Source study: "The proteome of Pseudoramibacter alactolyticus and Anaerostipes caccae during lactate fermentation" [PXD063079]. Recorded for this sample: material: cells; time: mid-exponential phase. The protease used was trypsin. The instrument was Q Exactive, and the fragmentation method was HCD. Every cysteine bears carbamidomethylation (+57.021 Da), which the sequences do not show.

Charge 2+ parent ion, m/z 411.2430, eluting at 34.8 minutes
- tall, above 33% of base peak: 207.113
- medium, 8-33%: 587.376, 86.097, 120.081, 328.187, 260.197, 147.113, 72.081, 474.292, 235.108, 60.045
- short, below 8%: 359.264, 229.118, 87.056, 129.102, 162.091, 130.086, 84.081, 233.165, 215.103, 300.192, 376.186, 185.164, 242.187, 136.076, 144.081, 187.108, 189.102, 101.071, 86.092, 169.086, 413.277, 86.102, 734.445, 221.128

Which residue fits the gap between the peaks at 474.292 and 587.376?
Here the gap is 113.084, a match for leucine or isoleucine (L/I) with its residue mass of 113.084.

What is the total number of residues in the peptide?
7 amino acid residues.

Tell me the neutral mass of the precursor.
It comes to 820.471 Da, via (m/z − 1.00728) × 2.

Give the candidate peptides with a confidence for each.
1) SFIDVIK (prob. 0.99)

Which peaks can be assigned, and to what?
ion	m/z
a1	60.045
V immonium	72.081
K-17 immonium	84.081
L/I immonium	86.097
F immonium	120.081
y1-18	129.102
y1-17	130.086
y1	147.113
int DV-28	187.108
a2	207.113
int DV	215.103
int ID	229.118
b2	235.108
y2-18	242.187
y2	260.197
int IDV	328.187
y3	359.264
int FID	376.186
y4	474.292
y5	587.376
y6	734.445

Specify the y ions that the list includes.
y1, y2, y3, y4, y5 and y6.

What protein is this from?
Phosphate acetyltransferase (pta, B0M9X1, Anaerostipes caccae), residues 2 to 8.

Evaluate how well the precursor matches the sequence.
A theoretical m/z of 411.2420 puts the error at +2.4 ppm.

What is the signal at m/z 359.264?
The signal at m/z 359.264 is annotated y3: the last 3 residues (VIK), charge 1+.